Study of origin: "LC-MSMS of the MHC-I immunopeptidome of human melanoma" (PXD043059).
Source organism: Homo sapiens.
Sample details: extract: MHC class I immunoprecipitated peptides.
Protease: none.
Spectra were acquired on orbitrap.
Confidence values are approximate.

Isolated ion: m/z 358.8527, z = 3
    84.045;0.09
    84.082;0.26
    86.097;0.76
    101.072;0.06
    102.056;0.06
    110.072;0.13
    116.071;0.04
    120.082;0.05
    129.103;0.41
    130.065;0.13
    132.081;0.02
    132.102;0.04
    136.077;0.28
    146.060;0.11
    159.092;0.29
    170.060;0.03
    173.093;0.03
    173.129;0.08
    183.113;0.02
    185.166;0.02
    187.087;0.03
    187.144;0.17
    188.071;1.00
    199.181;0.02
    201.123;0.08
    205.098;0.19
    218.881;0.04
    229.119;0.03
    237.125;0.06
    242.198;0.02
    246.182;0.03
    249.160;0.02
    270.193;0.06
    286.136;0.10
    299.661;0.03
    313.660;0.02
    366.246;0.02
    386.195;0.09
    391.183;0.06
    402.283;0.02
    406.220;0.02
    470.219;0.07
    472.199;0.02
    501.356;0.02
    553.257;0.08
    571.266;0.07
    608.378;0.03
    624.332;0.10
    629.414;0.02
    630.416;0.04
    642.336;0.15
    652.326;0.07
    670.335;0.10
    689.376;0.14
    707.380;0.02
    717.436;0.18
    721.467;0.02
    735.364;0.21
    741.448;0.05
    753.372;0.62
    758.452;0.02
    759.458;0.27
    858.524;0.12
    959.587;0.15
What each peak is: y1 +W at 205.098, b4 at 470.219, b5 +T at 571.266, b5(2+) at 286.136, b6 +V at 670.335, b7(2+) +T at 386.195, y1-18 at 187.087, b4-64 at 406.220, b5-18 at 553.257, b6-18 at 652.326, b7-64 at 707.380, b7-18 at 753.372, a6 at 642.336, immonium K-17 at 84.082, immonium H at 110.072, immonium W at 159.092
Rank 1: KM[Oxidation]GHTVTVW
Confidence: 0.99
Formula: C48H75N13O13S | Calculated monoisotopic mass: 1073.5328 Da | Error: +3.2 ppm | Protein match: Cytokine-like nuclear factor N-PAC (GLYR1, Q49A26) | Precursor neutral mass: 1073.536 Da | Order not shown by the fragments: K1-H4